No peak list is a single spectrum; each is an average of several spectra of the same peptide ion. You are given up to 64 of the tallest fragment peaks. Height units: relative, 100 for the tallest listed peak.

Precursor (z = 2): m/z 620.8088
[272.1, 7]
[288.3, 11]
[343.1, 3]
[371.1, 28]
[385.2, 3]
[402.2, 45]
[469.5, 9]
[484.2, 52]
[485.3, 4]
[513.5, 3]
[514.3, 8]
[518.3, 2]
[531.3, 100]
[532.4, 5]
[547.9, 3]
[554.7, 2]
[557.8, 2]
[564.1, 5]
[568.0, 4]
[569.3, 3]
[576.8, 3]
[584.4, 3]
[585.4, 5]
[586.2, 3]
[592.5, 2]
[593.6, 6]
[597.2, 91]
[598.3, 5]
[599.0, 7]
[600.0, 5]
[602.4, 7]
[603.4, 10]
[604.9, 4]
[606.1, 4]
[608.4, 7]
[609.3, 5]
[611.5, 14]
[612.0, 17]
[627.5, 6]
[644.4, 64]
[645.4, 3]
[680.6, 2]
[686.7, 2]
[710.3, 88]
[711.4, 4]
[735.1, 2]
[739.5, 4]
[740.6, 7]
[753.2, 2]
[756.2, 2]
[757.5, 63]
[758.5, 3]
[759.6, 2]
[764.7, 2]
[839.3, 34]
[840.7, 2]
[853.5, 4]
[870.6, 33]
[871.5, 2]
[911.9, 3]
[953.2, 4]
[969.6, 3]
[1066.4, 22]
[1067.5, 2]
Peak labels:
288.3 → y2+ +LR
402.2 → y4+ +GG
531.3 → y5+ +E
644.4 → y6+ +L
757.5 → y7+ +L
484.2 → b4+
597.2 → b5+ +L
710.3 → b6+ +L
839.3 → b7+ +E
1066.4 → b10+ +GGL
385.2 → y4-NH3+
514.3 → y5-NH3+
739.5 → y7-H2O+
612.0 → precursor-H2O++
485.3 → b4+ iso1
532.4 → y5+ iso1
598.3 → b5+ iso1
645.4 → y6+ iso1
711.4 → b6+ iso1
758.5 → y7+ iso1
1067.5 → b10+ iso1
Plausible peptides:
#1 DHAC(cam)LLEGGLR	toss-up
#2 DHALC(cam)LEGGLR	long shot

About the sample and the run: The sample derives from Schizosaccharomyces pombe. Fragmentation method: CID. Fragment m/z values are accurate only to about 0.5.